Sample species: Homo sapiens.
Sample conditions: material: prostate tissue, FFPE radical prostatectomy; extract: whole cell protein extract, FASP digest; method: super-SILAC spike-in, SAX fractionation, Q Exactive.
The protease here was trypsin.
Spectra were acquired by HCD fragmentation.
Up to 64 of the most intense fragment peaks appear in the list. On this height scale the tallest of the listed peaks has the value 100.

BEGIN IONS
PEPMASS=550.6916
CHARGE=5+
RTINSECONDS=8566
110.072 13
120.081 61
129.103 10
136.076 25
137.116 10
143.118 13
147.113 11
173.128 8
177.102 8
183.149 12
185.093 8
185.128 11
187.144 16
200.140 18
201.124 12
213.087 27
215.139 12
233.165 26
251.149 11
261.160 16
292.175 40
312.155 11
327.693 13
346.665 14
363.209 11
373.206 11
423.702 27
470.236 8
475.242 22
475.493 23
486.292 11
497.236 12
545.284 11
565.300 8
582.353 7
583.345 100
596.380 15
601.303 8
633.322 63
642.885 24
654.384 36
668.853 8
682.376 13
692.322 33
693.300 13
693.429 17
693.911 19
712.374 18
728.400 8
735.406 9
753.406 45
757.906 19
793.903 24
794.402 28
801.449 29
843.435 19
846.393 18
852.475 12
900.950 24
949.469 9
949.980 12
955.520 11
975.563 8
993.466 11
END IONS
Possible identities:
- GFGHIGIAVPDVYSAC[+57.0215]KRFEELGVK: highly likely, 90%
Molecular formula: C125H193N33O35S; Calculated mass: 2748.4058 Da; Precursor mass error: +5.8 ppm; Explained intensity: 36%; Source protein: Lactoylglutathione lyase (GLO1, Q04760); Position in protein: 124-148; Species: Homo sapiens; Observed mass: 2748.422 Da
Explained peaks: immonium H 110.072; immonium F 120.081; y1-H2O+ 129.103; immonium Y 136.076; y1+ 147.113; a2+ 177.102; internal VPD 312.155; y12+++ 475.242; y16+++ 633.322; y11++ 668.853; b7+ 682.376; y12++ 712.374; b8-H2O+ 735.406; b8+ 753.406; y13++ 793.903; y13++ isotope 794.402; y14++ 843.435; b9+ 852.475; y15++ 900.950; y16++ 949.469